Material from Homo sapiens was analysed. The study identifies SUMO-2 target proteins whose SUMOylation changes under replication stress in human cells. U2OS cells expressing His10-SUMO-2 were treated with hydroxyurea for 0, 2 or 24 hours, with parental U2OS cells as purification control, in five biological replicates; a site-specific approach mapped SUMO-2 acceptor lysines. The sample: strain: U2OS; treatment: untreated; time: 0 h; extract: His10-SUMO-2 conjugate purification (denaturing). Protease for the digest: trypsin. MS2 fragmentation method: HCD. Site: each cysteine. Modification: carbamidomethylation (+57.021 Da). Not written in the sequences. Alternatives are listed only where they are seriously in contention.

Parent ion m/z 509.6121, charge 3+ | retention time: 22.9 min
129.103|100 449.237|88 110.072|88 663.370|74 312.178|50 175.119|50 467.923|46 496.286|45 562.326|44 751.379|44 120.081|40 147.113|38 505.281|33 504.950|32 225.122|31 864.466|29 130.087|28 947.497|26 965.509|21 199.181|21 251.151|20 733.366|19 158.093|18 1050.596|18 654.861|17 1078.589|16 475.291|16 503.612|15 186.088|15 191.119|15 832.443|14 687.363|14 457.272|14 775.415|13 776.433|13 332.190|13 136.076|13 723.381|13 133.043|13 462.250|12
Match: AFTRSSTLTLHHR
Match confidence: firm
Formula: C66H107N23O19
Monoisotopic mass: 1525.8114 Da
Intensity explained: 61%
Neutral mass: 1525.814 Da
Order taken from the database: A1-F2, T3-T7
Fragment assignments: 110.072 = H immonium, 120.081 = F immonium, 158.093 = y(1)-NH3, 175.119 = y(1), 191.119 = a(2), 225.122 = y(3) 2+, 251.151 = int. LH, 312.178 = y(2), 332.190 = y(5) 2+, 449.237 = y(3), 503.612 = precursor-H2O 3+, 562.326 = y(4), 654.861 = y(11) 2+, 663.370 = y(5), 723.381 = a(7), 733.366 = b(7)-H2O, 751.379 = b(7), 864.466 = b(8), 947.497 = b(9)-H2O, 965.509 = b(9), 1050.596 = a(10), 1078.589 = b(10)